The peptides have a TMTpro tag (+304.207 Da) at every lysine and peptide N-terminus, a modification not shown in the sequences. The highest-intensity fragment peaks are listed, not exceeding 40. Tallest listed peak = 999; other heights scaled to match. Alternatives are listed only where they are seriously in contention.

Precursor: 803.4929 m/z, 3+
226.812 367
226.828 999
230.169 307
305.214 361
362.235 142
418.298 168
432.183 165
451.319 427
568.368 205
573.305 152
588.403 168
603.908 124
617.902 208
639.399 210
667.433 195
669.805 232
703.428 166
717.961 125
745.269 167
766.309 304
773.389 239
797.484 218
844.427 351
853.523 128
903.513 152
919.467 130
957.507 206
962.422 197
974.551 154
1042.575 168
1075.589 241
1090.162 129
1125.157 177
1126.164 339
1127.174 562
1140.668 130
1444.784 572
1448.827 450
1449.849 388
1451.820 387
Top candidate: LVADKVVTAYTTSK
Estimated probability: 0.99
Modified residues: only the fixed ones
Molecular formula: C91[13C]21H189N19[15N]6O31
Calculated mass: 2407.4508 Da
Mass error: +2.5 ppm
Protein match: Uncharacterized protein (Bd2361, Q6MKM7)
Position in protein: 134-147
Protein's organism: Bdellovibrio bacteriovorus
Observed mass: 2407.457 Da
Fragment assignments: 305.214: intact tag, 418.298: b1, 451.319: y1, 568.368: b5++, 588.403: b3, 617.902: b6++, 639.399: y3, 667.433: b7++, 703.428: b4, 717.961: b8++, 797.484: p-H2O+++, 853.523: y10++, 903.513: y5, 957.507: y6-NH3, 974.551: y6, 1075.589: y7

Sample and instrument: The sample was prepared from Bdellovibrio bacteriovorus HD100. Sample conditions: strain: HD100 and K-12 MG1655; material: cell pellet; genotype: wild type; medium: Ca/HEPES buffer. The digest was prepared with trypsin. Measurements were performed with Orbitrap Fusion Lumos as the instrument.